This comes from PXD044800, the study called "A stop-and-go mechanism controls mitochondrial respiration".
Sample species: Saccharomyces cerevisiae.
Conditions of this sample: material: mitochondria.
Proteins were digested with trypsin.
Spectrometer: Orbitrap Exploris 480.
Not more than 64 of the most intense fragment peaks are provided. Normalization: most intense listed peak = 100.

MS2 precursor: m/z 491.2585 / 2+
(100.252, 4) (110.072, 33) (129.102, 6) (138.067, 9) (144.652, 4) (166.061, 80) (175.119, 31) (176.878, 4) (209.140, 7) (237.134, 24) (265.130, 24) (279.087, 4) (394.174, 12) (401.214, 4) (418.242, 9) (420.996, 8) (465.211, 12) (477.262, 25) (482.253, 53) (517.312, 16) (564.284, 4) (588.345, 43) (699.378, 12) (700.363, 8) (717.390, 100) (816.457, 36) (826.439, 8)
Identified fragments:
y1: 175.12
y3: 418.24
y4: 517.31
y5: 588.35
y6: 717.39
y7: 816.46
b1: 166.06
b2: 265.13
b3: 394.17
b4: 465.21
b5: 564.28
y3-NH3: 401.21
y6-H2O: 699.38
y6-NH3: 700.36
a1: 138.07
a2: 237.13
prec-H2O(2+): 482.25
immonium H: 110.07
Putative peptide: [+27.9949]-HVEAVKDR (90%)
Molecular formula: C41H68N14O14 | Precursor error: -1.5 ppm | Matched intensity: 88% | Backbone bonds with an ion: 6 of 7 | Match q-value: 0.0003 | Species: Saccharomyces cerevisiae | Residues the ladder does not order: K6-D7